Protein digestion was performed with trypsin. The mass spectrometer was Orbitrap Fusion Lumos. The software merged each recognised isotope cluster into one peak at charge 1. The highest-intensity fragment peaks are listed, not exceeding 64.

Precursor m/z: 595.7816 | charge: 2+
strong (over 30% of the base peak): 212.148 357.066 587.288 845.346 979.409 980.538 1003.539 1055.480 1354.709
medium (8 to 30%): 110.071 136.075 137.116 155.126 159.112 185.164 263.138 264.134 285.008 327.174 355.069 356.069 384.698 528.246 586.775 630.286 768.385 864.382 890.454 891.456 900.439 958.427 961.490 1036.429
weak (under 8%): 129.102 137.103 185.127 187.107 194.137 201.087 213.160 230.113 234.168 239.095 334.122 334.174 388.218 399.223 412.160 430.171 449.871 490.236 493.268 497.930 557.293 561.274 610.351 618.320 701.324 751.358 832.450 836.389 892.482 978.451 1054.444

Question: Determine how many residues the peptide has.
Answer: It has 10 residues.

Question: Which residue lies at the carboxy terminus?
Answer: The residue is lysine (K).

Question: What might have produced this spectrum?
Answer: GYR(+10)QDAYDGK(+8)
Match confidence: 99%

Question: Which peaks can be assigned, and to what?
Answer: y1 155.126, y2 212.148, y3 327.174, y4 490.236, y5 561.274, b5 630.286, b6 701.324, b7 864.382, b8 979.409, b9 1036.429, y1-H2O 137.116, y2-H2O 194.137, a7 836.389, p-H2O++ 586.775, imm. Y 136.075

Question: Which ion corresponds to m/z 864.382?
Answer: The annotation at m/z 864.382 is b7, which stands for the first 7 residues (GYRQDAY), charge 1+.

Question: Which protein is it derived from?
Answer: HLA class I histocompatibility antigen, A alpha chain (HLA-A, P04439), residues 136 to 145.

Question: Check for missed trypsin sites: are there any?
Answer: None were missed.

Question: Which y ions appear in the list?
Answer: y1, y2, y3, y4 and y5.